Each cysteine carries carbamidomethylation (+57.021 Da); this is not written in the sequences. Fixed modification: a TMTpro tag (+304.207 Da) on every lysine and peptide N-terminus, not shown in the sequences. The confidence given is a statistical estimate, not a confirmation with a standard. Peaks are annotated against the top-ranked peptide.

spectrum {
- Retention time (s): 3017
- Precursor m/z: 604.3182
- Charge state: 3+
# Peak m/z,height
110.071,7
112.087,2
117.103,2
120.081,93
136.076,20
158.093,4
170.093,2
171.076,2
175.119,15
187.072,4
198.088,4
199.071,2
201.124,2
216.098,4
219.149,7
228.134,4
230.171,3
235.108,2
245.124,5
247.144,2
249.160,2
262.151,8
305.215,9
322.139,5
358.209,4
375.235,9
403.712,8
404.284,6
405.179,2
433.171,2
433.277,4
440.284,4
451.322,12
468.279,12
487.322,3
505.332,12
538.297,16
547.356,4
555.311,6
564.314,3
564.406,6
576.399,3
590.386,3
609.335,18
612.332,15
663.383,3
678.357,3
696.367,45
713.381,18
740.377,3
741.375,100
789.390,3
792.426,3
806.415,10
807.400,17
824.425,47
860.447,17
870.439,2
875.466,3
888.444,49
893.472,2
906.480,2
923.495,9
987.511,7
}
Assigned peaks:
- y1 +R, 175.119
- y2 +S, 262.151
- y3 +L, 375.235
- y4 +Y, 538.297
- y5 +A, 609.335
- y6 +S, 696.367
- y7 +Q, 824.425
- y8 +V, 923.495
- b1 +Y, 468.279
- b2 +S, 555.311
- b3 +G, 612.332
- b4 +E, 741.375
- b5 +F, 888.444
- b6 +V, 987.511
- y1-NH3, 158.093
- y2-NH3, 245.124
- y3-NH3, 358.209
- y6-H2O, 678.357
- y7-H2O, 806.415
- y7-NH3, 807.400
- y7-H2O^2+, 403.712
- b5-H2O, 870.439
- a1, 440.284
- a4, 713.381
- a5, 860.447
- int GE, 187.072
- int QS-H2O, 198.088
- int LS, 201.124
- int QS, 216.098
- int FV-CO, 219.149
- int VQ, 228.134
- int AY, 235.108
- int FV, 247.144
- int SAY, 322.139
- immonium R-NH3, 112.087
- immonium F, 120.081
- immonium Y, 136.076
- whole tag, 305.215
Top hit: YSGEFVQSAYLSR
Confidence in the match: very high
PTMs: only the fixed ones | Monoisotopic mass: 1809.9222 Da | Error: +5.8 ppm | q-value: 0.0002 | Protein match: Mediator of RNA polymerase II transcription subunit 12 (MED12, Q93074) | Species: Homo sapiens | Order not shown by the fragments: none

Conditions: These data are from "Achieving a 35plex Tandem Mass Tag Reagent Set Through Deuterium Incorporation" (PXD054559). The biological source of the sample is Homo sapiens. Experimental condition: material: cells. Peptides were generated by digestion with trypsin. Spectra were acquired by HCD fragmentation.